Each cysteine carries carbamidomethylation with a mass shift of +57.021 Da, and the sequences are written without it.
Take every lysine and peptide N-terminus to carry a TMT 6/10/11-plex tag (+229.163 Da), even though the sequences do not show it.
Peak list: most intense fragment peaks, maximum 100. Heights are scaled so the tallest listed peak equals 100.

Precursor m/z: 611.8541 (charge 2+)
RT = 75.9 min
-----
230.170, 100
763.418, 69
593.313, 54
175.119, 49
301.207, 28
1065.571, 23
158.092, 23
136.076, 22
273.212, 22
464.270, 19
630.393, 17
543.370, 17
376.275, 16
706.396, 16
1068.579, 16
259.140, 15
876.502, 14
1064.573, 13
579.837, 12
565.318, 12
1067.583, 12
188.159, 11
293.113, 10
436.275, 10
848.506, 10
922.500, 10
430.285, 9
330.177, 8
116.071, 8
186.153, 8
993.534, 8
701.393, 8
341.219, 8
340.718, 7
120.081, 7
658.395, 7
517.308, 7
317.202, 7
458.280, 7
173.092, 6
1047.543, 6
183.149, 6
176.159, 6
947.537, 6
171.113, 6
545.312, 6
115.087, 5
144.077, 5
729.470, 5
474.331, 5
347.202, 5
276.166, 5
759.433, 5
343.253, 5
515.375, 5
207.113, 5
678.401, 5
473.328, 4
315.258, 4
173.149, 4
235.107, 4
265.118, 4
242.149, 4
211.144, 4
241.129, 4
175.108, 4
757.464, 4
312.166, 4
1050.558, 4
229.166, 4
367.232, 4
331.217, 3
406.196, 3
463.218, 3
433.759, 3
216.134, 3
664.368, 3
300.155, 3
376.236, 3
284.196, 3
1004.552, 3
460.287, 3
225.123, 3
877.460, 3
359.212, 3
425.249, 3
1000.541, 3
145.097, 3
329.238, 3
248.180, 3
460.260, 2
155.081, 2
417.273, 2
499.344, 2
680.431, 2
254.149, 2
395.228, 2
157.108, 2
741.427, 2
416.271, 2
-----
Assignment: AYELGLATR
Estimated confidence: 0.99
Mods: only the fixed ones | Elemental formula: C52[13C]4H92N13[15N]O16 | Theoretical neutral mass: 1221.6920 Da | Share of listed intensity explained: 62% | Bonds covered: 8 of 8 | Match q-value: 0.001 | Precursor neutral mass: 1221.694 Da | Order not shown by the fragments: none
Interpreted peaks: y1 = 175.12; y2 = 276.17; y3 = 347.20; y4 = 460.29; y5 = 517.31; y6 = 630.39; y7 = 759.43; y8 = 922.50; b1 = 301.21; b2 = 464.27; b3 = 593.31; b4 = 706.40; b5 = 763.42; b6 = 876.50; b7 = 947.54; y1-H2O = 157.11; y1-NH3 = 158.09; y2-NH3 = 259.14; y3-NH3 = 330.18; y7-H2O = 741.43; a1 = 273.21; a2 = 436.28; a3 = 565.32; a4 = 678.40; a6 = 848.51; int AT-CO = 145.10; int AT-H2O = 155.08; int LG = 171.11; int AT = 173.09; int GLA = 242.15; int YE-CO = 265.12; int LGL = 284.20; int YE = 293.11; int ELG = 300.16; int YEL = 406.20; int YELG = 463.22; imm(Y) = 136.08; tag ion = 230.17

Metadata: Peptides were produced with trypsin as the protease. Peptides were fragmented with HCD and the spectra were recorded on Q Exactive.